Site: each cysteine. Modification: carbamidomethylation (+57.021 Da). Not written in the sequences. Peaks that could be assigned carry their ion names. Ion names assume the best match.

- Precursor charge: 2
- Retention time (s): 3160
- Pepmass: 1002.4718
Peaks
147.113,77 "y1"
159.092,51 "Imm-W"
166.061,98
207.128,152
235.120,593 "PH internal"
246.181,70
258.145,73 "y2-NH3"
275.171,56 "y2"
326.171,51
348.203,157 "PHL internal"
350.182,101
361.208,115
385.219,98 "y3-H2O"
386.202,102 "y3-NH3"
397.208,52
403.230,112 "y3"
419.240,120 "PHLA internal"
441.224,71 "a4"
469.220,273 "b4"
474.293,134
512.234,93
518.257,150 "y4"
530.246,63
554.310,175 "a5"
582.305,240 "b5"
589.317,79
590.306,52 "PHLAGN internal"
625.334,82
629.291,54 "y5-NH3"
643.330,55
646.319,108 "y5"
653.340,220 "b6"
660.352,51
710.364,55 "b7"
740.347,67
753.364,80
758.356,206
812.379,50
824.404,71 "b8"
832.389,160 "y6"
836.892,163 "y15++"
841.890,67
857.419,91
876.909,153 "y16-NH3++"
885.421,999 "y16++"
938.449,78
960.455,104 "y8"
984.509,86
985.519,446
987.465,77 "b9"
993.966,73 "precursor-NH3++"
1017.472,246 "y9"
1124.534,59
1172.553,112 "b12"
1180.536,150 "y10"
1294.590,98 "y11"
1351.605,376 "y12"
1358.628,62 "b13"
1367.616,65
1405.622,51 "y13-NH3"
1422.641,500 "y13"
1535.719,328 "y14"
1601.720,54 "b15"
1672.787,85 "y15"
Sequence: AYPHLAGNYGGAWQDQQK (confident, 99%)
Mass error: +0.2 ppm | Intensity explained: 73% | Bonds covered: 15 of 17 | Precursor neutral mass: 2002.929 Da | Order not fixed by the main ion series: A1-Y2, G11-A12

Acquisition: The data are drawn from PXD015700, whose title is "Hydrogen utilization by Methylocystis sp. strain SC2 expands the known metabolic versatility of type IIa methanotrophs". Species: Methylocystis hydrogenophila. Sample details: strain: SC2; material: cells. Cleavage enzyme: trypsin. For these measurements the instrument was Q Exactive.